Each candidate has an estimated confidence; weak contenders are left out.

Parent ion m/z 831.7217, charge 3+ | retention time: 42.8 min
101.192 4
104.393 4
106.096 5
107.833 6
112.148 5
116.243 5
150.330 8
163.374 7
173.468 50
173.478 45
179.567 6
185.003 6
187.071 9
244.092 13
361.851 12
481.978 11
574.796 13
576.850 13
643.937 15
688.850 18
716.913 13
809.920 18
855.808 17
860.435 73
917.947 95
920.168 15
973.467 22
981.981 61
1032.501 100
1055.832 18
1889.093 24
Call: GEDQTQDTELVETRPAGDRTFQ (90%)
Monoisotopic mass: 2492.1415 Da
Precursor error: +0.7 ppm
Neutral mass: 2492.143 Da
Stretches of unproven order: G1-E2, D3-Q4, E9-L10, V11-E12, T13-Q22
What each peak is:
101.192 4 ?
104.393 4 ?
106.096 5 ?
107.833 6 ?
112.148 5 ?
116.243 5 ?
150.330 8 ?
163.374 7 ?
173.468 50 ?
173.478 45 ?
179.567 6 ?
185.003 6 ?
187.071 9 b_2
244.092 13 int DQ
361.851 12 ?
481.978 11 ?
574.796 13 y_10(2+)
576.850 13 ?
643.937 15 ?
688.850 18 y_12(2+)
716.913 13 ?
809.920 18 y_14(2+)
855.808 17 ?
860.435 73 y_15(2+)
917.947 95 y_16(2+)
920.168 15 ?
973.467 22 y_17-NH3(2+)
981.981 61 y_17(2+)
1032.501 100 y_18(2+)
1055.832 18 ?
1889.093 24 ?

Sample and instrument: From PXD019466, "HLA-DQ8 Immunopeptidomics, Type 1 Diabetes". The sample was prepared from Homo sapiens. Conditions of this sample: material: B lymphoblastoid cells (EBV-transformed), HLA-DQ8 immunopurified peptides; extract: anti-HLA-DQ immunoaffinity, acid elution. A protease was not used on the sample before the peptides were measured. Measurements were performed with Orbitrap Fusion as the instrument.